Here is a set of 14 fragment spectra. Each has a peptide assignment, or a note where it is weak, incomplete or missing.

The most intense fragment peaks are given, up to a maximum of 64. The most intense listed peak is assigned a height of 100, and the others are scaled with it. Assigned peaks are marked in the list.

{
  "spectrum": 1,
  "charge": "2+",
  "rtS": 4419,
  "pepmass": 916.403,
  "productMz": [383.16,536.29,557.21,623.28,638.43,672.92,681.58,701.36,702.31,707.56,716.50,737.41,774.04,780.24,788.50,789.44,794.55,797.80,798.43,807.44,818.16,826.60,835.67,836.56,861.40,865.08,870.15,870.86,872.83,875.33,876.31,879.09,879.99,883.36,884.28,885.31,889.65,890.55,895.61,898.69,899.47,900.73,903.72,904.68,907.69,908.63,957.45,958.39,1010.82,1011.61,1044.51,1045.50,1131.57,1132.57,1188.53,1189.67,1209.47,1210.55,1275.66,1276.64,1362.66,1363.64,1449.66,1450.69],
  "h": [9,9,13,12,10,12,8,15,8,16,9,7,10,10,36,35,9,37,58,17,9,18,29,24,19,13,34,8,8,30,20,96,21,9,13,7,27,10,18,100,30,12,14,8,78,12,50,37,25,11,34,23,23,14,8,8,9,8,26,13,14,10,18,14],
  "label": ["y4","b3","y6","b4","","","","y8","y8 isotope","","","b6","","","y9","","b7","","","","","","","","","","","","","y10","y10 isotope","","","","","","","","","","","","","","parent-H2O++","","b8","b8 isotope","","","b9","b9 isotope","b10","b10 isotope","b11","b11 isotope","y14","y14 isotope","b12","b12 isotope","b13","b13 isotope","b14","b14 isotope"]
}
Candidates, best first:
1. [+304.2071]-GSSSGGGYSSGSSSYGSG | very high
Calculated monoisotopic mass: 1830.7829 Da; Intensity explained: 41%; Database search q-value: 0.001; Protein: Keratin, type II cytoskeletal 2 epidermal (KRT2, P35908); Species: Homo sapiens; Order not fixed by the main ion series: G1-S3, Y15-G18

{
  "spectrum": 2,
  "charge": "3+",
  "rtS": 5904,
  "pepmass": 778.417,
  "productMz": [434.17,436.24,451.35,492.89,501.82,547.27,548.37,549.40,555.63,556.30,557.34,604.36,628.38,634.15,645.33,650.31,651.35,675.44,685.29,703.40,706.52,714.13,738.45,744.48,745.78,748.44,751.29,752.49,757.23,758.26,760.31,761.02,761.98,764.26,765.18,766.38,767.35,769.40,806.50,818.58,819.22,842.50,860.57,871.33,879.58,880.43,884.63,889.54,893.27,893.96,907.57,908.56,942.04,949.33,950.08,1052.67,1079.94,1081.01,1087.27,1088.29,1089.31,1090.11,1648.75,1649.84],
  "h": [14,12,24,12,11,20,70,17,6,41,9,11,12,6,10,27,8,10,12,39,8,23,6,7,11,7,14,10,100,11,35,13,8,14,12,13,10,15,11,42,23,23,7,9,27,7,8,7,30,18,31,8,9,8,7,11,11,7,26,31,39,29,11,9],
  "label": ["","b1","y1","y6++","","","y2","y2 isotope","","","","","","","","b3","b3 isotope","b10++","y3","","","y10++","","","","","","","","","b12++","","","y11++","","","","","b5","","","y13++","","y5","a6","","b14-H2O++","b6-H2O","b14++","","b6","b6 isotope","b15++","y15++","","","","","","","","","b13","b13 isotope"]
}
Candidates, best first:
1. [+304.2071]-MVN[+0.9840]GVTPSEELGEHPK[+304.2071] | high
Calculated monoisotopic mass: 2332.2230 Da; Intensity explained: 40%; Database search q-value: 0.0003; Protein: Histone-lysine N-methyltransferase 2D (KMT2D, O14686); Species: Homo sapiens; Order not fixed by the main ion series: V2-N3, G4-V5, P7-E10

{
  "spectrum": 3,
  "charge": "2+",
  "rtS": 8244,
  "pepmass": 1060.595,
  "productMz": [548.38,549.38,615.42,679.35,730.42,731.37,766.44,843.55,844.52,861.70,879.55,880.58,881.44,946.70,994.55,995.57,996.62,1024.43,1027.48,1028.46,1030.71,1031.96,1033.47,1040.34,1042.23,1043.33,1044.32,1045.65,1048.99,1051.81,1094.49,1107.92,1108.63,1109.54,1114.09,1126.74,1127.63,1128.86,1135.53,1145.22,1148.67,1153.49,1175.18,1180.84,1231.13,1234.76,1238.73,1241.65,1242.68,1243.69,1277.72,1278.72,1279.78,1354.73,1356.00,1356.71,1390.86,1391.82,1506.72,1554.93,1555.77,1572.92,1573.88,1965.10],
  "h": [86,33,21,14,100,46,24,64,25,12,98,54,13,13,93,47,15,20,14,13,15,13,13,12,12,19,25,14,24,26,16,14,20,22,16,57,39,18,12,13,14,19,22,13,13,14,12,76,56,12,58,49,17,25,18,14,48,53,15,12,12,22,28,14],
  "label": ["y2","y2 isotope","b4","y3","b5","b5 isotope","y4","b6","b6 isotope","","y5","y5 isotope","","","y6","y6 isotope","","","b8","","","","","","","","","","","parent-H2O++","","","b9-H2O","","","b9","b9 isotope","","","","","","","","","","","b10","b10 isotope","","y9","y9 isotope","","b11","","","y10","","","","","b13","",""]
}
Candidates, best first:
1. [+304.2071]-GPGVDLPSVN[+0.9840]LSMPK[+304.2071] | very high
Calculated monoisotopic mass: 2119.1844 Da; Intensity explained: 65%; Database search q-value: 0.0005; Protein: Neuroblast differentiation-associated protein AHNAK (AHNAK, Q09666); Species: Homo sapiens; Order not fixed by the main ion series: G1-V4, P7-S8, P14-K15

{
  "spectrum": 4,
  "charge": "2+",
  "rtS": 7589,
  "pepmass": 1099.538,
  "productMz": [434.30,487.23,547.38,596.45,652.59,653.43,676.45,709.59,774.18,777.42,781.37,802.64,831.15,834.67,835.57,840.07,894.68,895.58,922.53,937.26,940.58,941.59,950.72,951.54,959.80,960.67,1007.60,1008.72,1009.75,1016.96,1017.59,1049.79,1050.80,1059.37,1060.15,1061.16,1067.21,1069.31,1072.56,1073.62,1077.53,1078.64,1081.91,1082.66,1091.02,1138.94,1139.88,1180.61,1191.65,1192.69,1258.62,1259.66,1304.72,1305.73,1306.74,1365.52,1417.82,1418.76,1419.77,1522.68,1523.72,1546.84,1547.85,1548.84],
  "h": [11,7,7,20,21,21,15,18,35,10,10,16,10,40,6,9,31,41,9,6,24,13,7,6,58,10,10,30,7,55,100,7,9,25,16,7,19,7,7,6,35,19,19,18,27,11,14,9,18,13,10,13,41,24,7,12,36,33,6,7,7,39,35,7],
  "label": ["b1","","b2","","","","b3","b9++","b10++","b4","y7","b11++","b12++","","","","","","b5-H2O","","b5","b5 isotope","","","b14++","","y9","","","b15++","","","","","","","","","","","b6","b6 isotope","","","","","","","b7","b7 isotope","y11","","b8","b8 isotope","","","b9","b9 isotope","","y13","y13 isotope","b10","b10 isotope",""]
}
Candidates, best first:
1. [+304.2071]-EIETYHNLLEGGQEDF | very high
Calculated monoisotopic mass: 2197.0500 Da; Intensity explained: 50%; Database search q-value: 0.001; Protein: Keratin, type I cytoskeletal 9 (KRT9, P35527); Species: Homo sapiens; Order not fixed by the main ion series: Q13-E14

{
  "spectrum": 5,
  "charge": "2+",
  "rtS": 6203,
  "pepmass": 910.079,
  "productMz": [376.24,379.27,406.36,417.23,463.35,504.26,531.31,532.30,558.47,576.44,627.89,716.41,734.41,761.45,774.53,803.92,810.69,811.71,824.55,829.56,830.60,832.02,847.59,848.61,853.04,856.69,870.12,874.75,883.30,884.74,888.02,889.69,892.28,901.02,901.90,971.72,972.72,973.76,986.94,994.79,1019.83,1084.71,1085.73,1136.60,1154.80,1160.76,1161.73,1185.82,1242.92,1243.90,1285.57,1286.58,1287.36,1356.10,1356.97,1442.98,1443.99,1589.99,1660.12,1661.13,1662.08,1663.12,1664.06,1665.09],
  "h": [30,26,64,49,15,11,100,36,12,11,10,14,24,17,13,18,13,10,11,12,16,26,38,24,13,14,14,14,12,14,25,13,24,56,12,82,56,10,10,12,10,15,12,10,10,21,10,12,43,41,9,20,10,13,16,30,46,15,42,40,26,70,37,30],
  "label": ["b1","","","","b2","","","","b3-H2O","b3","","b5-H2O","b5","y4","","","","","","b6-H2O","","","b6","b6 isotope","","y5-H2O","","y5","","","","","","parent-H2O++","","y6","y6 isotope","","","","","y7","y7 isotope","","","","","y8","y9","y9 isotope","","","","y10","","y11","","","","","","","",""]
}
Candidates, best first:
1. [+304.2071]-ASLGTLPLGK[+304.2071]PR isolated at M+1 | very high
Calculated monoisotopic mass: 1817.1384 Da; Intensity explained: 37%; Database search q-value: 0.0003; Protein: Triple functional domain protein (TRIO, O75962); Species: Homo sapiens; Order not fixed by the main ion series: G9-R12

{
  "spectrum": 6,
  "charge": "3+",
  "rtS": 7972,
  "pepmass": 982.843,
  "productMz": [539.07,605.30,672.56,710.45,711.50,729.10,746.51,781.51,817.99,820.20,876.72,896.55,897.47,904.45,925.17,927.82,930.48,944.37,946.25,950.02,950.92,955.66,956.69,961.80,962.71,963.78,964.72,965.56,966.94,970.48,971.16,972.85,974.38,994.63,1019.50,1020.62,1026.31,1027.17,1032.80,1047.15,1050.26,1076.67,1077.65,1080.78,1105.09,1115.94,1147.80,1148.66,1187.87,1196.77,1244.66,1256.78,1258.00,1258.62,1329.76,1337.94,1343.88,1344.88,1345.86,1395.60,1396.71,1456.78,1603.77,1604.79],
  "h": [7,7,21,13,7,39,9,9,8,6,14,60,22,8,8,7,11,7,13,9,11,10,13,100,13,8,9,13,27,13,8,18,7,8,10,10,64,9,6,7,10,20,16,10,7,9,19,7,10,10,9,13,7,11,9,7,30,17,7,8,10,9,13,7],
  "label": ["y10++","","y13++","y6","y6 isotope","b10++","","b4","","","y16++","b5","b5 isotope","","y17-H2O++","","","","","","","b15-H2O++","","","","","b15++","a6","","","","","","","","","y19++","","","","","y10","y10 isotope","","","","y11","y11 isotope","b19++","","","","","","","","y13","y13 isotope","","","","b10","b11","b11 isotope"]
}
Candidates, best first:
1. [+304.2071]-IYAEDPSN[+0.9840]NFM[+15.9949]PVAGPLVHLSTPR | moderate
2. [+304.2071]-IYAEDPSNN[+0.9840]FM[+15.9949]PVAGPLVHLSTPR | very low
The doubt is over which residue is modified.
Protein: Methylcrotonoyl-CoA carboxylase subunit alpha, mitochondrial (MCCC1, Q96RQ3); Species: Homo sapiens

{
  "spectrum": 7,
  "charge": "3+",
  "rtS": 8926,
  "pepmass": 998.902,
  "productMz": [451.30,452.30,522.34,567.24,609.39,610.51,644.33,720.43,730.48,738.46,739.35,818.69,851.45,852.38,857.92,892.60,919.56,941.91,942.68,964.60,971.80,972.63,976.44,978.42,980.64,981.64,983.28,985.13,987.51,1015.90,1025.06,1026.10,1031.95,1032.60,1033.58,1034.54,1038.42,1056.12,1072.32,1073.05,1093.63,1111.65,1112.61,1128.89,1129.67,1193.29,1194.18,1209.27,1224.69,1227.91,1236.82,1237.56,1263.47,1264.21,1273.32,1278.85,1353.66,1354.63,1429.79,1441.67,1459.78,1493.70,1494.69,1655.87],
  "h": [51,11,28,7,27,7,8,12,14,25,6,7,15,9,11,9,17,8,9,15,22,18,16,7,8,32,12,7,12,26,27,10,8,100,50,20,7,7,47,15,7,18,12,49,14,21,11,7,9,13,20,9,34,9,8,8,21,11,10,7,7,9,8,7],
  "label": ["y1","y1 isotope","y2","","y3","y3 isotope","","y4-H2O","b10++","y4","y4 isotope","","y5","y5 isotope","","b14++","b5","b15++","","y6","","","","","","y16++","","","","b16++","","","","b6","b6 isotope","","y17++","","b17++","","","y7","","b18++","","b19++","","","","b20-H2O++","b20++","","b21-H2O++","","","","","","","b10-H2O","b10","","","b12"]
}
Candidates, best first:
1. [+304.2071]-QMLLEIPENSPVGAVFLLESAK[+304.2071] isolated at M+1 | very high
Calculated monoisotopic mass: 2992.6804 Da; Intensity explained: 64%; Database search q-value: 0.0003; Protein: Protocadherin beta-11 (PCDHB11, Q9Y5F2); Species: Homo sapiens; Order not fixed by the main ion series: Q1-E5, P7-S10, P11-V12, G13-A14

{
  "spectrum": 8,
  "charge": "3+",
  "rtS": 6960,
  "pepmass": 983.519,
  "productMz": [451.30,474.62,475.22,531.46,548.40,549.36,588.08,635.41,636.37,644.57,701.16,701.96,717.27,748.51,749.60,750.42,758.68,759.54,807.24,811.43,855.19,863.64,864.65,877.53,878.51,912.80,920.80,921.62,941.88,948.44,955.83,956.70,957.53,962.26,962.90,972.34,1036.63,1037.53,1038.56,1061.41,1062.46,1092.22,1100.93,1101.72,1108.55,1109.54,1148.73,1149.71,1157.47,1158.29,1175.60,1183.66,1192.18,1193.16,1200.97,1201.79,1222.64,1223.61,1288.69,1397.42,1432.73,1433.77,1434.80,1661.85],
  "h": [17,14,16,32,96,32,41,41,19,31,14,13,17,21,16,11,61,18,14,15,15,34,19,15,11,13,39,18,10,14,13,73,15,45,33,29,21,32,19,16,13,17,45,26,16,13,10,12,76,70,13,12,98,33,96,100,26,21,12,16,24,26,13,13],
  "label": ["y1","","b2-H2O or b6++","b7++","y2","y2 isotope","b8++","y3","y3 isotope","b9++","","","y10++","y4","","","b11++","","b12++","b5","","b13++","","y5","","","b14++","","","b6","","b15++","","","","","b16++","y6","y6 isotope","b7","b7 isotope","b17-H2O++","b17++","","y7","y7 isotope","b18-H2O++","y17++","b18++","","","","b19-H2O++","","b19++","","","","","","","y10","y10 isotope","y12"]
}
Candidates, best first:
1. [+304.2071]-TSSAC[+57.0215]HILINNPIN[+0.9840]AC[+57.0215]ELSPK[+304.2071] | very low
2. [+304.2071]-TSSAC[+57.0215]HILIN[+0.9840]NPINAC[+57.0215]ELSPK[+304.2071] | very low
3. [+304.2071]-TSSAC[+57.0215]HILINN[+0.9840]PINAC[+57.0215]ELSPK[+304.2071] | very low
The doubt is over which residue is modified.

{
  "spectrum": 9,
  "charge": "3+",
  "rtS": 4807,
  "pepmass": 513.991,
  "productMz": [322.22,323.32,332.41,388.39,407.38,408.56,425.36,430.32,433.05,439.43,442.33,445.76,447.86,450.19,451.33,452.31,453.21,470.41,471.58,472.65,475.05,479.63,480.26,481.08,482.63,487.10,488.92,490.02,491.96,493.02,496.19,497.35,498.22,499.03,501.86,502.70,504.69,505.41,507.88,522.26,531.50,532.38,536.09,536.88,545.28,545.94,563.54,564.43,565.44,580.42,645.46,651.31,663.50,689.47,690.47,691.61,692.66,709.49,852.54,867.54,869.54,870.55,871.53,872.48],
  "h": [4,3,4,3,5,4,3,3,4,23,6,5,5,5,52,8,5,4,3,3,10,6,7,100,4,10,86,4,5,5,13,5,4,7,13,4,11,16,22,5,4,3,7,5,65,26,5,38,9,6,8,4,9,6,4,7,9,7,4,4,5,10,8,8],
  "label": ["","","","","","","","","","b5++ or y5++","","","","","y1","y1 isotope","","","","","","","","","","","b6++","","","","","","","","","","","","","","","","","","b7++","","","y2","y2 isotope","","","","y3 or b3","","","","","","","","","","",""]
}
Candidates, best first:
1. K[+304.2071]ETDVVLK[+304.2071] | very low
2. [+304.2071]-KETDVVLK[+304.2071] | very low
The doubt is over which residue is modified.

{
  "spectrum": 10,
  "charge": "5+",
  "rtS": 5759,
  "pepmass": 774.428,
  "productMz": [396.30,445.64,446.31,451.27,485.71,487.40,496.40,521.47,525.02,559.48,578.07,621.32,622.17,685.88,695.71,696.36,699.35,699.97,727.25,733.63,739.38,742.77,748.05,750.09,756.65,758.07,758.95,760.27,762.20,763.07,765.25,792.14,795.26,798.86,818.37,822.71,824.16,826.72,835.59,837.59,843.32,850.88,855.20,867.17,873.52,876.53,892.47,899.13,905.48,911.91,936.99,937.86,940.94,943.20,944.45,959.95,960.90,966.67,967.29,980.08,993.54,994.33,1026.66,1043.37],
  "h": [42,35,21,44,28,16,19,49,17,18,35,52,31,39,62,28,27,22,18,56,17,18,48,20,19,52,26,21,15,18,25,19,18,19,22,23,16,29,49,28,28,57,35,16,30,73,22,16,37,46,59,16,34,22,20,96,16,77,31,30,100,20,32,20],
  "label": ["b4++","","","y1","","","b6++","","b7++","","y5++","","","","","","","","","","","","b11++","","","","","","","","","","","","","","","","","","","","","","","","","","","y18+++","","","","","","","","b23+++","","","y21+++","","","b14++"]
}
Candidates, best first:
1. [+304.2071]-GHYEVTGSDDETGK[+304.2071]LQGSGVSLASK[+304.2071]K[+304.2071] isolated at M+1 | high
2. [+304.2071]-GHYEVTGSDDETGK[+304.2071]LQ[+0.9840]GSGVSLASK[+304.2071]K[+304.2071] | very low
A deamidated peptide is hard to tell from a heavier isotope of the unmodified one.
Calculated monoisotopic mass: 3866.1168 Da; Intensity explained: 21%; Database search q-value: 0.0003; Protein: Neuroblast differentiation-associated protein AHNAK (AHNAK, Q09666); Species: Homo sapiens; Order not fixed by the main ion series: G1-E4, D9-E11, T12-K14, L15-S21, L22-A23, S24-K25

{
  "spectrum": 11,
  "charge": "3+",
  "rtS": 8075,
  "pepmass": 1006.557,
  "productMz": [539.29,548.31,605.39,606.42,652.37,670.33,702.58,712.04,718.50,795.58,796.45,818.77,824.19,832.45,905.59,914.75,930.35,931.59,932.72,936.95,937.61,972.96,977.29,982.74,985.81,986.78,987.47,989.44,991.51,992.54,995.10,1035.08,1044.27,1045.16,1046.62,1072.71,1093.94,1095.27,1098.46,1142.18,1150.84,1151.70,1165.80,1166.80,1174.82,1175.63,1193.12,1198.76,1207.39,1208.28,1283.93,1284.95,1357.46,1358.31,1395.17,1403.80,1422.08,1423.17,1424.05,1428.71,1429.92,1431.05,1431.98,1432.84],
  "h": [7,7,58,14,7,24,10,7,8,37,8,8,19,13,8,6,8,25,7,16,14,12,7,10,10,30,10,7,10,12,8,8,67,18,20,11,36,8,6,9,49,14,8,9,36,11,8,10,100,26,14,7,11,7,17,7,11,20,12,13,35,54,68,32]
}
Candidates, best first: none found

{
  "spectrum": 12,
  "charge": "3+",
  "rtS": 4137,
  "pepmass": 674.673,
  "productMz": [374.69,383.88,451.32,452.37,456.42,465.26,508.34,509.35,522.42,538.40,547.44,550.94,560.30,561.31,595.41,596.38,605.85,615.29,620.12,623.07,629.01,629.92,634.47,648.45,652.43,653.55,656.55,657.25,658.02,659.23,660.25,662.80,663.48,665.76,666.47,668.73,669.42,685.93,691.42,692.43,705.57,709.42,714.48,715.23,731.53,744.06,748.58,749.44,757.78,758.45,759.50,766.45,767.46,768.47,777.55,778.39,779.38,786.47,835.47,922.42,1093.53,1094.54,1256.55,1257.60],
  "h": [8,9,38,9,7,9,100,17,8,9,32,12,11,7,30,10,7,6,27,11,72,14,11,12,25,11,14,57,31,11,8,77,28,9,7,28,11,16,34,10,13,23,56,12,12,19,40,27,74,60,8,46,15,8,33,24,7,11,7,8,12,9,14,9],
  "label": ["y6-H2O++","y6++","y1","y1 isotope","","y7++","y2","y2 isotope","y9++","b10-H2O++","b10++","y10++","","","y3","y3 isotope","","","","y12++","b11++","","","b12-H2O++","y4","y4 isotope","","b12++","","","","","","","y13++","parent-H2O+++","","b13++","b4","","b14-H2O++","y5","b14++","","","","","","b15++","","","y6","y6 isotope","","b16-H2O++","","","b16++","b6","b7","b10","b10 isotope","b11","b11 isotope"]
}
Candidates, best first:
1. [+304.2071]-GEEASGSGGGYGGGSGK[+304.2071] | very high
Calculated monoisotopic mass: 2020.9947 Da; Intensity explained: 64%; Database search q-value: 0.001; Protein: Keratin, type I cytoskeletal 9 (KRT9, P35527); Species: Homo sapiens; Order not fixed by the main ion series: G1-A4

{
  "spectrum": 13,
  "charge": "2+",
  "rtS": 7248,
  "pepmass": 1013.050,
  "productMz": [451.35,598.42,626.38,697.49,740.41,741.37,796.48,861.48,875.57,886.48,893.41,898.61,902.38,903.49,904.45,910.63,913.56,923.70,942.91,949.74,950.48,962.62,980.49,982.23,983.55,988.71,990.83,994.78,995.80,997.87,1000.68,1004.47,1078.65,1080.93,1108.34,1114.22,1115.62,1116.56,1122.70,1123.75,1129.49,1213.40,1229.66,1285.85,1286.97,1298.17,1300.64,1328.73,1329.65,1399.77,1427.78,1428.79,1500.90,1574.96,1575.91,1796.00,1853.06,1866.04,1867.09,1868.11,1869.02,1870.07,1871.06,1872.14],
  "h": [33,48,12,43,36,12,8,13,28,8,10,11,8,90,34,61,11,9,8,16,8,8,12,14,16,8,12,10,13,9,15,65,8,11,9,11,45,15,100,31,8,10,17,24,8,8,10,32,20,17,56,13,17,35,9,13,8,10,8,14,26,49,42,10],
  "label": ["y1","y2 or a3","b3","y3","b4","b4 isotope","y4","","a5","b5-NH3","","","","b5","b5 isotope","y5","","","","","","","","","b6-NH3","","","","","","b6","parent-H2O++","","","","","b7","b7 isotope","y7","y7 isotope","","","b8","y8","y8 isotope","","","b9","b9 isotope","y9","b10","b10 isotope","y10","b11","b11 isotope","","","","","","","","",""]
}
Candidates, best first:
1. [+304.2071]-GYTNYPDNVVFK[+304.2071] | very high
Calculated monoisotopic mass: 2024.0864 Da; Intensity explained: 69%; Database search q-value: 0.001; Protein: Pyruvate carboxylase, mitochondrial (PC, P11498); Species: Homo sapiens; Order not fixed by the main ion series: G1-Y2

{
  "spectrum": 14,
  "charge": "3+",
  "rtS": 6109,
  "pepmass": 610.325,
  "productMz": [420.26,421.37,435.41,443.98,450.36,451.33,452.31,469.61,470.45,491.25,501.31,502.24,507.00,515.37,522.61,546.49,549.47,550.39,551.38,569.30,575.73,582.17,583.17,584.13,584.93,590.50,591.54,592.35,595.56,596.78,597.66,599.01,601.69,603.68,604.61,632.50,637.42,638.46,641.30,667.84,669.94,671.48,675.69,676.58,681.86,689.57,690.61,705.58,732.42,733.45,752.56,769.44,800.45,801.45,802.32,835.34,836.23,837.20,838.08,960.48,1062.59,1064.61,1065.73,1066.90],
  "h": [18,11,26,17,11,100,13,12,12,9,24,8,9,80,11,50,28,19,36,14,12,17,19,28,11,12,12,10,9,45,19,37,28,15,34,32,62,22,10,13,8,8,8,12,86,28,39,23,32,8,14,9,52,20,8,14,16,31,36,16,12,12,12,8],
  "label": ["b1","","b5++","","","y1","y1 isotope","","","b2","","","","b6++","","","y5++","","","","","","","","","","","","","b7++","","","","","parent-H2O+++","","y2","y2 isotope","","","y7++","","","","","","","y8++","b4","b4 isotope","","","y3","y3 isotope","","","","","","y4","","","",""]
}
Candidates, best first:
1. [+304.2071]-N[+0.9840]ALQHC[+57.0215]YWK[+304.2071] | very high
Calculated monoisotopic mass: 1827.9587 Da; Intensity explained: 41%; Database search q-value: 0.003; Protein: Lymphoid-specific helicase (HELLS, Q9NRZ9); Species: Homo sapiens; Order not fixed by the main ion series: L3-Q4

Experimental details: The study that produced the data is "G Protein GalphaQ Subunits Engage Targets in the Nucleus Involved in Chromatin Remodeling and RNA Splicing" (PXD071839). Species of origin: Homo sapiens. Biotin labeling (500 µM, 1 h), streptavidin pulldown, on-bead trypsin digestion, TMT10plex labeling, high-pH reversed-phase fractionation into 8 fractions; nano-LC C18 on Orbitrap Fusion with multinotch SPS-MS3; Proteome Discoverer 2.4. Sample details: strain: HEK293A; material: cells; extract: streptavidin pulldown of biotinylated proteins; multiplexed conditions: Galphaq(Q209L)-TurboID, Galphaq(wild type)-TurboID, TurboID-CaaX control. Digestion: trypsin. Instrument: Orbitrap Fusion, CID. The fragment scans are low resolution (about ±0.5 m/z).